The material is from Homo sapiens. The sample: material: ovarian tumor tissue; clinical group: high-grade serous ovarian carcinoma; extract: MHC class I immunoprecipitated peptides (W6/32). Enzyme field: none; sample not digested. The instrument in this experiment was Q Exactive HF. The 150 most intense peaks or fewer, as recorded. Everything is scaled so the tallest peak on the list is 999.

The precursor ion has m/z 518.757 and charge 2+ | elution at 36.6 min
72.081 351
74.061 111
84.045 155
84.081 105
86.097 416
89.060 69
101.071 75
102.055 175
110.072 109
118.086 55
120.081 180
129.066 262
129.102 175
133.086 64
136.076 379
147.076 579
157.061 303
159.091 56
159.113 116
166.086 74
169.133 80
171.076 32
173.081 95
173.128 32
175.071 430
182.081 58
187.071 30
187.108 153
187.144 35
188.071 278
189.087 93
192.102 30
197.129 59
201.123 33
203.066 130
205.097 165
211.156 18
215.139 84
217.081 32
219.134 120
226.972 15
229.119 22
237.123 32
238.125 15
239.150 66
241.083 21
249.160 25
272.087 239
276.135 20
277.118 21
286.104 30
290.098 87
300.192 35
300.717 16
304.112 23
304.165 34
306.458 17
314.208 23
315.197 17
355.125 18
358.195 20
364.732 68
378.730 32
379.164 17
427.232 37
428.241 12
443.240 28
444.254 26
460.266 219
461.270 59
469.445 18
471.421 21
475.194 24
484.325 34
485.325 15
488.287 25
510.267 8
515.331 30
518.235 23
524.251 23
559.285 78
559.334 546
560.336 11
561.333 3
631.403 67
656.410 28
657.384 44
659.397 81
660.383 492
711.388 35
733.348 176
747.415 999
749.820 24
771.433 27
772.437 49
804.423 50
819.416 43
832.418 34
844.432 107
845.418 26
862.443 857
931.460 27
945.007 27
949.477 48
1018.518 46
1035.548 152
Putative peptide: SSDSTVRVW [99%]
Modified residues: none
Explained intensity: 56%
Bond coverage: 8 of 8
Order taken from the database: none
Assigned peaks:
72.081	imm(V)
74.061	imm(T)
147.076	a2
157.061	b2-H2O
159.091	imm(W)
171.076	internal ST-H2O
173.128	internal TV-CO
175.071	b2
189.087	internal ST
201.123	internal TV
203.066	internal SD
205.097	y1
272.087	b3-H2O
286.104	internal DST-H2O
290.098	b3
304.112	internal DST
304.165	y2
443.240	y3-NH3
444.254	internal STVR
460.266	y3
461.270	y3 isotope
559.334	y4
560.336	y4 isotope
660.383	y5
733.348	b7
747.415	y6
804.423	a8
832.418	b8
844.432	y7-H2O
845.418	y7-NH3
862.443	y7
931.460	y8-H2O
949.477	y8